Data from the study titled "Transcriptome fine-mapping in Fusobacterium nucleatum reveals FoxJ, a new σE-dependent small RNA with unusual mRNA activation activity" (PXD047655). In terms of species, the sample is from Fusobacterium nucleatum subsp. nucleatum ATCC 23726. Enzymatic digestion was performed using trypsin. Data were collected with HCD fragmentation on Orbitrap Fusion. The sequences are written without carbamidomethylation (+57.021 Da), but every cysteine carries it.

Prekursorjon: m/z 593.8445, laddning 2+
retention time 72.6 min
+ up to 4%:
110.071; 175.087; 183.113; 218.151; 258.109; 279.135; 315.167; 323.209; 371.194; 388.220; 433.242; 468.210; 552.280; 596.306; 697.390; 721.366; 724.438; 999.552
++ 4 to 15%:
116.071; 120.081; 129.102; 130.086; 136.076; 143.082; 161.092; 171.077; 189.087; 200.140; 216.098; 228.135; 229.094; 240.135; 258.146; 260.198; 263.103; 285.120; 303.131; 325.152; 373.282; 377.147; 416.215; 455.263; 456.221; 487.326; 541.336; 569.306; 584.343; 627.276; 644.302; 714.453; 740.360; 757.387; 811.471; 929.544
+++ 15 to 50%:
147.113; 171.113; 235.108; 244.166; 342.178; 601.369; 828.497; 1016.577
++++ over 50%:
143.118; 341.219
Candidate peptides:
1. AVSTNINNILK	99%
PTMs: none | Elemental formula: C51H91N15O17 | Theoretical neutral mass: 1185.6717 Da | Mass error: +2.3 ppm | Explained intensity: 73% | Backbone bonds with an ion: 9 of 10 | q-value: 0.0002 | Protein match: Ribonuclease J (rnj, D5RD58) | Protein's organism: Fusobacterium nucleatum | Neutral mass: 1185.674 Da
Assignments: 129.10 = y1-H2O | 130.09 = y1-NH3 | 143.12 = a2 | 147.11 = y1 | 161.09 = int. ST-CO | 171.08 = int. ST-H2O | 171.11 = b2 | 189.09 = int. ST | 200.14 = int. NI-CO | 216.10 = int. TN | 228.14 = int. NI | 229.09 = int. NN | 240.14 = b3-H2O | 258.15 = b3 | 260.20 = y2 | 285.12 = int. STN-H2O | 303.13 = int. STN | 341.22 = int. NIL | 342.18 = int. NIN | 373.28 = y3 | 416.22 = int. STNI | 455.26 = int. INNI | 456.22 = int. NINN | 487.33 = y4 | 584.34 = y5-NH3 | 601.37 = y5 | 714.45 = y6 | 811.47 = y7-NH3 | 828.50 = y7 | 929.54 = y8 | 999.55 = y9-NH3 | 1016.58 = y9